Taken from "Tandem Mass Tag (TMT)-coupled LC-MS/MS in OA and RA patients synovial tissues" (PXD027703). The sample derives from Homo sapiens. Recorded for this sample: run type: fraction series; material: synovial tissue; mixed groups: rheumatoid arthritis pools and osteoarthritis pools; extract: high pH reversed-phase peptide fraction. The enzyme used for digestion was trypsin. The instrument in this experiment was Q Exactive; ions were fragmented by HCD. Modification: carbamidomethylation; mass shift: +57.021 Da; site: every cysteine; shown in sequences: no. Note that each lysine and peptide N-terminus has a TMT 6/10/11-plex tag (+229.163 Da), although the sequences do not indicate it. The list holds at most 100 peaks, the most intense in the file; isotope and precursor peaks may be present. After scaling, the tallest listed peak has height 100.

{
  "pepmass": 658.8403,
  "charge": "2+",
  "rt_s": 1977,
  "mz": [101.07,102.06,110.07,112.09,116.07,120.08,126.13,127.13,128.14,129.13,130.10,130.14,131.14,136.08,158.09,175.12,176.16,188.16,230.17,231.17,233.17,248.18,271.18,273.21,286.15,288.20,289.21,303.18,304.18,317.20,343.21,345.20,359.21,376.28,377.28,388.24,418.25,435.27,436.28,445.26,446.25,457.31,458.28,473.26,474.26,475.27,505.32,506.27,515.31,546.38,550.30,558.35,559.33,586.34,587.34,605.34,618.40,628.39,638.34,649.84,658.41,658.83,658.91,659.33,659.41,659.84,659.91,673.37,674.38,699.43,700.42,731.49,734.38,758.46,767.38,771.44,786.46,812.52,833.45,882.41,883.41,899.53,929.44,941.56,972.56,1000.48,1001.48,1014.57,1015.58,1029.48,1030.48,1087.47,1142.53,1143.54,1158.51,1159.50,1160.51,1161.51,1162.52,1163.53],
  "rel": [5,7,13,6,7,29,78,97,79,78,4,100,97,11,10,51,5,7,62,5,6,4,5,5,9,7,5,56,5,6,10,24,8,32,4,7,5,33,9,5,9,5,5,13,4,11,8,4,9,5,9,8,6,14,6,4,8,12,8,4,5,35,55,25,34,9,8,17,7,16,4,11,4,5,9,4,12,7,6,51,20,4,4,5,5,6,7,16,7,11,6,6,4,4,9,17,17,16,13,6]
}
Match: SASYEDFIR
Confidence: 99%
Alternatives: none
Error: +3.7 ppm | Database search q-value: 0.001 | Observed mass: 1315.666 Da | Cleavage: one end was not made by the enzyme
Peak annotations: y1 +R at 175.12, y2 +I at 288.20, y3 +F at 435.27, y4 +D at 550.30, y7 +SYE at 929.44, y8 +A at 1000.48, b1 +S at 317.20, b2 +A at 388.24, b3 +S at 475.27, b4 +Y at 638.34, b5 +E at 767.38, b6 +D at 882.41, b7 +F at 1029.48, y1-17 at 158.09, y2-17 at 271.18, a7 at 1001.48, precursor-18^2 at 649.84, imm E at 102.06, imm R-17 at 112.09, imm F at 120.08, imm Y at 136.08, cleaved tag at 230.17, reporter ion at 126.13, reporter ion at 127.13, reporter ion at 128.14, reporter ion at 129.13, reporter ion at 130.14, reporter ion at 131.14, cleaved tag M+1 at 231.17, y3 M+1 at 436.28, b6 M+1 at 883.41, b7 M+1 at 1030.48